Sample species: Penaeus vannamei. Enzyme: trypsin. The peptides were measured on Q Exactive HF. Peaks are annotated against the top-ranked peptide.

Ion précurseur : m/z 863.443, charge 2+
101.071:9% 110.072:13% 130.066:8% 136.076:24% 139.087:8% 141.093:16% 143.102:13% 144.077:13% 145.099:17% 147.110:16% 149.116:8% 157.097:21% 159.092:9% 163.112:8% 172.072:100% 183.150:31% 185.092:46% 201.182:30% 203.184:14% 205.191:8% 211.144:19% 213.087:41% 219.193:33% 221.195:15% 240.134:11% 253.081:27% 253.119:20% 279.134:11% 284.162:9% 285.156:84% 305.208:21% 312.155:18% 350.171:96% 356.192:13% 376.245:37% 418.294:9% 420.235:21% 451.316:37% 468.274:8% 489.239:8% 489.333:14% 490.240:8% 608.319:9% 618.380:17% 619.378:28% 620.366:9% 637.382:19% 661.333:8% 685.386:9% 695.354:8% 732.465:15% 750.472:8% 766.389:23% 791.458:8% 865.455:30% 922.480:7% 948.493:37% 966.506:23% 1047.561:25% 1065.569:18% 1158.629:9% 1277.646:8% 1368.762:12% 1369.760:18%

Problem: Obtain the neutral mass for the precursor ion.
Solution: That works out to 1724.871 Da: (m/z − 1.00728) × 2.

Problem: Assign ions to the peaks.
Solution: 350.171 (y3), 948.493 (b7-H2O), 865.455 (b6), 1047.561 (b8-H2O), 766.389 (b5), 966.506 (b7), 253.119 (y2), 312.155 (VPD internal), 1065.569 (b8), 608.319 (b3), 284.162 (VPS internal), 695.354 (b4), 1277.646 (b10)

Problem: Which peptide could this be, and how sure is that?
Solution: [iTRAQ8plex]-SSESAVTVPDVPSF (confidence 0.99)

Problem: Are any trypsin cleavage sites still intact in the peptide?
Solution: Count: 0.